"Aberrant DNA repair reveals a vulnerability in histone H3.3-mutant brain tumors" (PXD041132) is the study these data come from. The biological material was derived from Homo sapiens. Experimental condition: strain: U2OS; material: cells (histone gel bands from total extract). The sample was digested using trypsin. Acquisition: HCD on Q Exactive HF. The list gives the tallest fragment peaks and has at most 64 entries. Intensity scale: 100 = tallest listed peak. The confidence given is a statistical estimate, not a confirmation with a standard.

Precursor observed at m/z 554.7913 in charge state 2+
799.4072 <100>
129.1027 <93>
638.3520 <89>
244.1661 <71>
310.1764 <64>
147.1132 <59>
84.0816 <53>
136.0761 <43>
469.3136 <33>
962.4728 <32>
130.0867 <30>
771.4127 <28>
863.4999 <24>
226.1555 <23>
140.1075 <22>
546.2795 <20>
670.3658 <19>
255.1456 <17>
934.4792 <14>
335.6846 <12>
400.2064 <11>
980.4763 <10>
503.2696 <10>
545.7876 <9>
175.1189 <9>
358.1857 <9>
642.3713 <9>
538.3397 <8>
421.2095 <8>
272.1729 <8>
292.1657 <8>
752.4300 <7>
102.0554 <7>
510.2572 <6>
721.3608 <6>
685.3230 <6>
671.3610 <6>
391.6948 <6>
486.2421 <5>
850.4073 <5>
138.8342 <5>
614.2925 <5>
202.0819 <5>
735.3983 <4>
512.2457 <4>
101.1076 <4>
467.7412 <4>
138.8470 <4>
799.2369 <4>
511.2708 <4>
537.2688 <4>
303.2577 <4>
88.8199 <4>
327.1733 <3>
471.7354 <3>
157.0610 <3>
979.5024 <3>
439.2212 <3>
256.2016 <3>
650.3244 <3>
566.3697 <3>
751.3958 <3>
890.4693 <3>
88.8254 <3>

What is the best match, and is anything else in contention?
SNRQK[Propionyl]EYK
Assignment confidence: probable, 90%

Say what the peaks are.
147.1132 = y1; 310.1764 = y2; 439.2212 = y3; 751.3958 = y5; 511.2708 = y7(2+); 202.0819 = b2; 358.1857 = b3; 486.2421 = b4; 670.3658 = b5; 335.6846 = b5(2+); 799.4072 = b6; 400.2064 = b6(2+); 962.4728 = b7; 129.1027 = y1-18; 130.0867 = y1-17; 292.1657 = y2-18; 421.2095 = y3-18; 890.4693 = y6-17; 327.1733 = b5-17(2+); 391.6948 = b6-17(2+); 642.3713 = a5; 771.4127 = a6; 934.4792 = a7; 545.7876 = p-18(2+); 546.2795 = p-17(2+); 84.0816 = imm. K-17; 101.1076 = imm. K; 102.0554 = imm. E; 136.0761 = imm. Y

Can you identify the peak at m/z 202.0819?
The peak at m/z 202.0819 is assigned to b2, which represents the first 2 residues (SN), charge 1+.